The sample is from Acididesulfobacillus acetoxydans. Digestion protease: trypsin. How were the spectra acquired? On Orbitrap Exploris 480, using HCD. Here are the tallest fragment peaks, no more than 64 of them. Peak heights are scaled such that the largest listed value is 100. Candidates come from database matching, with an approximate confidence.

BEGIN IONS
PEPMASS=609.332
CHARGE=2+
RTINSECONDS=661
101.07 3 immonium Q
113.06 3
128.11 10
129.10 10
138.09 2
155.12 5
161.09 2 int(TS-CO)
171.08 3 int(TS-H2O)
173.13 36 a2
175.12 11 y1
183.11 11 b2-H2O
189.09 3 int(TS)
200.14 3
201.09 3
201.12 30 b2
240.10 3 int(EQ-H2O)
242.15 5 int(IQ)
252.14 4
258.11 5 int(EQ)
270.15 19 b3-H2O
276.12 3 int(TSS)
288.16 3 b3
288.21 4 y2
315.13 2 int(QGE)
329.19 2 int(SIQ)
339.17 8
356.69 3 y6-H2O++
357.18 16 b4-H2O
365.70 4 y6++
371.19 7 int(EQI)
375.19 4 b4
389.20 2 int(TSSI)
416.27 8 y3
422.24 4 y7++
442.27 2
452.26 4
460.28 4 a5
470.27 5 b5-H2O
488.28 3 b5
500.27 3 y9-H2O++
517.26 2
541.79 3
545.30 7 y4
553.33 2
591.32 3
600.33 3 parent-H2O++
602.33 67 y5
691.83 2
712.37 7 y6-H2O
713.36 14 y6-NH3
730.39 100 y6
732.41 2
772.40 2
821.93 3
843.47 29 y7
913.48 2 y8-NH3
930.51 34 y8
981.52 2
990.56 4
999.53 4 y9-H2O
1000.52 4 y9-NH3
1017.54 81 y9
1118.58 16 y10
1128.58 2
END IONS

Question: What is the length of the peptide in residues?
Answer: Peptide length = 11 residues.

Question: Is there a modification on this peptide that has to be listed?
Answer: No reportable modification.

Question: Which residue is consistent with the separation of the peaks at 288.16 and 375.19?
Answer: Peak-to-peak difference 87.03; matches serine (S), residue mass 87.03.

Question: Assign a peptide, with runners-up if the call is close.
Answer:
  VTSSIQGEQIR (99%)